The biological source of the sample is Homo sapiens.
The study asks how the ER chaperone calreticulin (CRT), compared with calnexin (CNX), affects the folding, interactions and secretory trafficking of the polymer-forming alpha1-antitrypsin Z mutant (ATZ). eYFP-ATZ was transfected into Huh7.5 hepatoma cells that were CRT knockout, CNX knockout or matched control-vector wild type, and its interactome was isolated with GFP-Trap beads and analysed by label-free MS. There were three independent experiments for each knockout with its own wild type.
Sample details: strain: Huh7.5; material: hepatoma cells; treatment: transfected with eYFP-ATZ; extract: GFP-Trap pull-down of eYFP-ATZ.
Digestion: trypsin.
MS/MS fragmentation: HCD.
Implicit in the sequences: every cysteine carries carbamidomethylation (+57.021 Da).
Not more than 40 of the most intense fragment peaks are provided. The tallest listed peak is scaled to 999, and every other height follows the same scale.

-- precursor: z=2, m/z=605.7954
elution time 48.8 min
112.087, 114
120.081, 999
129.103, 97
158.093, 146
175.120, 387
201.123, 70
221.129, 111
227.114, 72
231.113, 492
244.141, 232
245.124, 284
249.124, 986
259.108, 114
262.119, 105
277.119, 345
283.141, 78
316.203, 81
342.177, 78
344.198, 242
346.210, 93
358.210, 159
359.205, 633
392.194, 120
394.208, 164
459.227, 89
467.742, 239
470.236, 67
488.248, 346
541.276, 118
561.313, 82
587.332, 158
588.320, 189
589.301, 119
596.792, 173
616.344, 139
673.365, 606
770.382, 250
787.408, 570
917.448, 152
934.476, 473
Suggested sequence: EFFNGKEPSR (confidence 99%)
Calculated monoisotopic mass: 1209.5778 Da | Error: -1.3 ppm | Explained intensity: 78% | Cleavages seen: 8 of 9 | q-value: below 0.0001 | Order not shown by the fragments: P8-S9
Ion assignments:
112.087, 114 <R-NH3 immonium>
120.081, 999 <F immonium>
129.103, 97 <?>
158.093, 146 <y1-NH3>
175.120, 387 <y1>
201.123, 70 <?>
221.129, 111 <?>
227.114, 72 <?>
231.113, 492 <?>
244.141, 232 <y2-H2O>
245.124, 284 <y2-NH3>
249.124, 986 <a2>
259.108, 114 <b2-H2O>
262.119, 105 <int(FN)>
277.119, 345 <b2>
283.141, 78 <?>
316.203, 81 <?>
342.177, 78 <y3-NH3>
344.198, 242 <?>
346.210, 93 <?>
358.210, 159 <?>
359.205, 633 <y3>
392.194, 120 <?>
394.208, 164 <y7(2+)>
459.227, 89 <y8-NH3(2+)>
467.742, 239 <y8(2+)>
470.236, 67 <y4-H2O>
488.248, 346 <y4>
541.276, 118 <y9(2+)>
561.313, 82 <?>
587.332, 158 <?>
588.320, 189 <?>
589.301, 119 <?>
596.792, 173 <parent-H2O(2+)>
616.344, 139 <y5>
673.365, 606 <y6>
770.382, 250 <y7-NH3>
787.408, 570 <y7>
917.448, 152 <y8-NH3>
934.476, 473 <y8>